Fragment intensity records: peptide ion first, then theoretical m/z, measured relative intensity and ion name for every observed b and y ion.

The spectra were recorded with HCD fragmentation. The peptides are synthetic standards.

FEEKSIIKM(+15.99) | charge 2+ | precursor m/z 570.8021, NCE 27
166.053	100	y1
277.118	70	b2
294.148	73	y2
368.225	4	y6^2
406.161	24	b3
407.232	26	y3
432.747	46	y7^2
497.268	29	y8^2
520.316	11	y4
534.256	13	b4
607.348	50	y5
621.288	16	b5
734.372	33	b6
735.443	26	y6
847.456	69	b7
864.486	57	y7
975.551	28	b8
993.529	13	y8

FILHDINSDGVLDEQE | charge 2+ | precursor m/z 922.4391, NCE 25
148.060	26	y1
276.119	41	y2
511.303	10	b4
520.189	14	y4
606.306	13	b11^2
626.330	14	b5
633.273	39	y5
720.362	19	b13^2
739.414	16	b6
784.883	17	b14^2
853.457	22	b7
1055.516	25	b9
1211.605	100	b11
1324.690	47	b12
1439.717	27	b13
1568.759	27	b14

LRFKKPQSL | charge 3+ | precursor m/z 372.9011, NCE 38
132.102	95	y1
219.134	31	y2
270.192	78	b2
273.182	3	b4^2
337.229	15	b5^2
385.755	14	b6^2
417.261	27	b3
444.245	7	y4
449.785	4	b7^2
493.301	4	b8^2
502.306	3	y8^2
545.356	100	b4
673.451	71	b5

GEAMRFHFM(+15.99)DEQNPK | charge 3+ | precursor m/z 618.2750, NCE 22
147.113	13	y1
187.071	19	b2
244.166	52	y2
415.192	84	b7^2
486.267	11	y4
488.727	54	b8^2
512.724	80	y8^2
562.244	40	b9^2
615.310	19	y5
619.758	18	b10^2
684.279	20	b11^2
730.337	52	y6
732.838	17	y11^2
748.308	16	b12^2
798.358	44	y12^2
805.330	88	b13^2
829.377	55	b7
833.877	100	y13^2
877.372	22	y7
1024.440	18	y8

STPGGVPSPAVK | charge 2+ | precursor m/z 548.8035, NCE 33
147.113	6	y1
189.087	7	b2
246.181	3	y2
299.682	1	y6^2
317.218	1	y3
400.183	1	b5
414.271	16	y4
454.764	76	y10^2
499.251	1	b6
501.303	3	y5
505.287	1	y11^2
598.356	100	y6
697.424	4	y7
754.446	13	y8
811.467	35	y9
908.520	20	y10

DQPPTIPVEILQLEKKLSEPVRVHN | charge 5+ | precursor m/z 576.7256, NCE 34
133.061	100	y1
244.093	70	b2
270.120	8	y2
341.146	5	b3
361.209	29	y6^2
369.188	2	y3
425.730	2	y7^2
436.258	3	y11^3
438.198	1	b4
469.246	3	y8^2
479.272	1	y12^3
516.967	4	y13^3
525.289	4	y4
525.788	4	y9^2
539.246	8	b5
559.653	12	y14^3
589.836	11	y10^2
597.348	31	y15^3
624.358	4	y5
635.042	19	y16^3
648.379	2	b17^3
652.330	18	b6
653.883	13	y11^2
678.057	36	y17^3
711.079	13	y18^3
718.404	12	y12^2
721.410	33	y6
743.430	39	y19^3
749.383	1	b7
774.946	19	y13^2
781.125	4	y20^3
838.976	18	y14^2
850.453	4	y7
851.475	2	b15^2
895.518	17	y15^2
937.485	10	y8
952.060	6	y16^2
1016.581	9	y17^2
1050.569	6	y9
1066.115	3	y18^2
1114.642	8	y19^2
1178.664	2	y10

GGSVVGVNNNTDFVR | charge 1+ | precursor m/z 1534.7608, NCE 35
175.119	36	y1
202.082	2	b3
274.187	6	y2
301.151	5	b4
400.219	3	b5
421.256	100	y3
457.241	3	b6
536.283	9	y4
556.309	2	b7
637.330	7	y5
670.352	2	b8
751.373	8	y6
865.416	7	y7
979.459	4	y8
1078.528	2	y9
1135.549	3	y10
1234.617	3	y11
1261.581	1	b13
1333.686	1	y12

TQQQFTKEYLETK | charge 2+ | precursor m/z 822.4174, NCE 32
147.113	28	y1
230.114	94	b2
248.160	100	y2
358.172	33	b3
377.203	25	y3
486.231	21	b4
490.287	25	y4
506.271	3	y8^2
579.806	3	y9^2
633.299	11	b5
634.320	4	b10^2
653.350	30	y5
707.864	16	y11^2
734.347	3	b6
771.894	9	y12^2
782.393	36	y6
910.488	26	y7
991.484	19	b8
1011.536	49	y8
1154.548	18	b9
1158.604	55	y9
1267.632	8	b10
1286.663	32	y10
1396.674	21	b11
1414.721	32	y11

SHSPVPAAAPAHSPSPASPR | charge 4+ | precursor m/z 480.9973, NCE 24
175.119	1	y1
225.098	12	b2
254.629	2	b5^2
264.150	17	y5^2
272.172	2	y2
303.156	22	b6^2
312.130	11	b3
338.674	17	b7^2
356.193	4	y7^2
359.204	4	y3
368.525	11	y11^3
374.193	31	b8^2
375.193	2	b12^3
392.204	4	y12^3
399.709	2	y8^2
409.183	9	b4
409.711	11	b9^2
430.241	4	y4
468.238	10	y9^2
471.913	85	y15^3
503.757	2	y10^2
508.251	78	b5
527.294	16	y5
537.286	1	y17^3
552.283	100	y11^2
566.297	1	y18^3
587.802	33	y12^2
605.304	1	b6
605.802	1	b13^2
614.326	8	y6
623.320	57	y13^2
658.839	36	y14^2
676.341	20	b7
697.844	5	b15^2
707.365	42	y15^2
711.378	29	y7
747.378	19	b8
798.410	13	y8
818.416	4	b9
935.469	3	y9
1006.506	1	y10
1103.559	2	y11

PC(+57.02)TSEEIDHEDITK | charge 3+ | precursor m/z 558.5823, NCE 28
147.113	58	y1
248.160	18	y2
258.091	33	b2
361.245	20	y3
371.690	25	y6^2
429.204	17	y7^2
485.746	10	y8^2
550.267	75	y9^2
605.314	17	y5
657.251	45	b11^2
658.304	27	y11^2
704.256	24	b6
708.828	100	y12^2
742.373	20	y6
788.843	97	y13^2
857.400	18	y7

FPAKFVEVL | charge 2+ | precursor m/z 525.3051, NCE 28
132.102	44	y1
231.170	29	y2
245.128	10	b2
316.166	3	b3
345.702	2	b6^2
360.213	2	y3
410.224	23	b7^2
444.261	8	b4
451.771	55	y8^2
459.281	1	y4
459.758	28	b8^2
591.329	4	b5
690.397	15	b6
734.445	4	y6
805.482	21	y7
819.440	100	b7
902.535	16	y8
918.508	52	b8

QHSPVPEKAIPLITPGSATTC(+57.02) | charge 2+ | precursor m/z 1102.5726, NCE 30
179.048	16	y1
266.125	22	b2
280.096	20	y2
353.157	14	b3
381.144	8	y3
452.181	3	y4
549.278	7	b5
693.287	100	y7
794.335	31	y8
974.505	4	b9
1087.589	19	b10
1117.556	14	y11
1410.810	7	b13
1511.858	8	b14